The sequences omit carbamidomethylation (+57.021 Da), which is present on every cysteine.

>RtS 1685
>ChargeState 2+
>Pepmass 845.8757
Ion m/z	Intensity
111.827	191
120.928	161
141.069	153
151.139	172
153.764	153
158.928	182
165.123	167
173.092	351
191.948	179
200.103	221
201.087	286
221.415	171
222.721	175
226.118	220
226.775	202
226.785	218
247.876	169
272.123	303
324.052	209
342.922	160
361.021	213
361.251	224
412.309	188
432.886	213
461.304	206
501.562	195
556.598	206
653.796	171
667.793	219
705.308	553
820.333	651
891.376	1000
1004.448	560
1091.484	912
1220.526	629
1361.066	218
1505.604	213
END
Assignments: {"705.31": "y(8)", "820.33": "y(9)", "891.38": "y(10)", "1004.45": "y(11)", "1091.48": "y(12)", "1220.53": "y(13)", "201.09": "b(2)", "272.12": "b(3)", "173.09": "a(2)", "200.10": "int. AQ"}
Proposed sequence: EAAAQESLADACGGGGAR
Certainty: strong, 90%
Theoretical neutral mass: 1689.7377 Da
Precursor mass error: -0.5 ppm
Share of listed intensity explained: 51%
Cleavages seen: 8 of 17
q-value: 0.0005
Observed mass: 1689.737 Da
Stretches of unproven order: E1-A2, A4-Q5, A11-R18

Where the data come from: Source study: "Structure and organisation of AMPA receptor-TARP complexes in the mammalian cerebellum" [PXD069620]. Source organism: Sus scrofa domesticus. Experimental condition: material: cerebellar synaptosome AMPA receptor complexes; treatment: GluA4 nanobody (Nb74) pull-down. Protein cleavage by trypsin. Note that the data were acquired on Q Exactive Plus with HCD fragmentation.